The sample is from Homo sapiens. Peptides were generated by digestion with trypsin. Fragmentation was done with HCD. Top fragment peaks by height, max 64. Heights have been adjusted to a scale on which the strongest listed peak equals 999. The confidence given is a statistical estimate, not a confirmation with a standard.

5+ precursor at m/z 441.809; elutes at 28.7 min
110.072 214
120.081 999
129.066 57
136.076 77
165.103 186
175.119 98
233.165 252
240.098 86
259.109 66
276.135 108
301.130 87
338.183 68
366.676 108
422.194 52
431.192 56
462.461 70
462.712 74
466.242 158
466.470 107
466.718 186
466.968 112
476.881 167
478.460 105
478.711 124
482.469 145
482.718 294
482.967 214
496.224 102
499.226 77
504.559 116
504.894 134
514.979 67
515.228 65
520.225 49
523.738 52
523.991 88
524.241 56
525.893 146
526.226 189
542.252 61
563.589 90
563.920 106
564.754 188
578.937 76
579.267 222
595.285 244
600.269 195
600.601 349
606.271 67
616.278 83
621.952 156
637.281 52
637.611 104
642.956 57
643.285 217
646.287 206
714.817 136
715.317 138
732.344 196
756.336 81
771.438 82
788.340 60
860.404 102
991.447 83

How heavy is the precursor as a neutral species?
2204.009 Da, found by subtracting 1.00728 from the m/z and multiplying the difference by 5.

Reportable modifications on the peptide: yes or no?
Yes, modified as follows: oxidation on M6.

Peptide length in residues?
Its length is 16 residues.

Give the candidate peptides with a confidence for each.
1) LFQQIM[+15.9949]HYHMQHEQYR | near certain, 99%

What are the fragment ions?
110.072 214 imm(H)
120.081 999 imm(F)
129.066 57 ?
136.076 77 imm(Y)
165.103 186 ?
175.119 98 y_1+
233.165 252 a_2+
240.098 86 ?
259.109 66 ?
276.135 108 internal FQ
301.130 87 internal HY
338.183 68 y_2+
366.676 108 y_5++
422.194 52 y_6-NH3++
431.192 56 y_9+++
462.461 70 ?
462.712 74 ?
466.242 158 y_3+
466.470 107 ?
466.718 186 ?
466.968 112 ?
476.881 167 y_10+++
478.460 105 ?
478.711 124 ?
482.469 145 ?
482.718 294 ?
482.967 214 ?
496.224 102 y_7++
499.226 77 ?
504.559 116 ?
504.894 134 ?
514.979 67 ?
515.228 65 ?
520.225 49 ?
523.738 52 ?
523.991 88 ?
524.241 56 ?
525.893 146 y_11+++
526.226 189 y_11+++ isotope
542.252 61 ?
563.589 90 y_12+++
563.920 106 y_12+++ isotope
564.754 188 y_8++
578.937 76 ?
579.267 222 ?
595.285 244 y_4+
600.269 195 ?
600.601 349 ?
606.271 67 y_13+++
616.278 83 ?
621.952 156 ?
637.281 52 y_9-H2O++
637.611 104 ?
642.956 57 ?
643.285 217 ?
646.287 206 y_9++
714.817 136 y_10++
715.317 138 y_5-NH3+
732.344 196 y_5+
756.336 81 y_11-CH4SO++
771.438 82 ?
788.340 60 y_11++
860.404 102 y_6+
991.447 83 y_7+

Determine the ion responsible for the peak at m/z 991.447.
The ion y_7+ accounts for m/z 991.447: the last 7 residues (MQHEQYR), charge 1+.

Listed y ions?
y1, y2, y3, y4, y5, y6, y7, y8, y9, y10, y11, y12 and y13.